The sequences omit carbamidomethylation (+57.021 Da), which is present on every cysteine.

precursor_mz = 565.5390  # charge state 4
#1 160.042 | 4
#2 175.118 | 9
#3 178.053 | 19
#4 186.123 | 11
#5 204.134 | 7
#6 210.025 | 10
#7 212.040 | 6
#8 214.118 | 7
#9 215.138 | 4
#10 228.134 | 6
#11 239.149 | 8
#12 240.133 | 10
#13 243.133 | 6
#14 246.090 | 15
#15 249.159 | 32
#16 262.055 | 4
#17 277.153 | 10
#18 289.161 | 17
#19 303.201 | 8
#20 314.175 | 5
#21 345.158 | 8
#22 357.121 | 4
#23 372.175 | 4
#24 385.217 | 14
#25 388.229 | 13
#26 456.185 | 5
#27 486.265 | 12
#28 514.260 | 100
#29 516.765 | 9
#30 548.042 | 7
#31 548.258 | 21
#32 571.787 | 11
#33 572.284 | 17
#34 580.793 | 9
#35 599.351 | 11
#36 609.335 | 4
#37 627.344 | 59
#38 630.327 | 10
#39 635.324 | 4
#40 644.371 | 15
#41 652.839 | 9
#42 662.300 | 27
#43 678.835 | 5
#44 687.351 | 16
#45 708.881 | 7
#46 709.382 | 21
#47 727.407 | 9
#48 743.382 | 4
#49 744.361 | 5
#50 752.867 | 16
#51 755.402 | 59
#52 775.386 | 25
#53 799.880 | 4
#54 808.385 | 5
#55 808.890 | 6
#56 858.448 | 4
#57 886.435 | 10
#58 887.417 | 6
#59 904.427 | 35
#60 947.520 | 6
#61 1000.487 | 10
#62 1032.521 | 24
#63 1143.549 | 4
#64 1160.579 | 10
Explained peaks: y1 +R (175.12), y2 +N (289.16), y3 +V (388.23), y4 +C (548.26), y5 +N (662.30), y6 +L (775.39), y7 +E (904.43), y8 +K (1032.52), y8(2+) (516.77), y9 +Q (1160.58), y9(2+) (580.79), y10(2+) +V (630.33), y11(2+) +N (687.35), y12(2+) +M (752.87), b3 +RVE (385.22), b4 +E (514.26), b5 +L (627.34), b5(2+) (314.18), b6 +Q (755.40), b7 +M (886.44), b8 +N (1000.49), y9-17 (1143.55), y9-18(2+) (571.79), y9-17(2+) (572.28), y11-17(2+) (678.84), y12-17(2+) (744.36), y13-17(2+) (808.39), b2-17 (239.15), b5-18 (609.34), a4 (486.27), a5 (599.35), a6 (727.41), a7 (858.45), internal-NV-28 (186.12), internal-NV (214.12), internal-EL-28 (215.14), internal-VQ (228.13), internal-EL (243.13), internal-MN (246.09), internal-MNV (345.16), internal-EEL (372.18), y13-17(2+) 13C (808.89)
Leading candidate: RVEELQMNVQKELNCVNR 0.99
Mods: only the fixed ones | Molecular formula: C92H159N31O31S2 | Matched intensity: 77% | Source protein: Small ribosomal subunit protein uS3c (rps3, P56798) | Residues: 91-108 | Neutral mass: 2258.127 Da | Residues the ladder does not order: R1-E3

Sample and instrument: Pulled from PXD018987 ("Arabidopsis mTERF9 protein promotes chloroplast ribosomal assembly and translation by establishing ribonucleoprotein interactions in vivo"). The sample was sourced from Arabidopsis thaliana. MS/MS acquired on Q Exactive.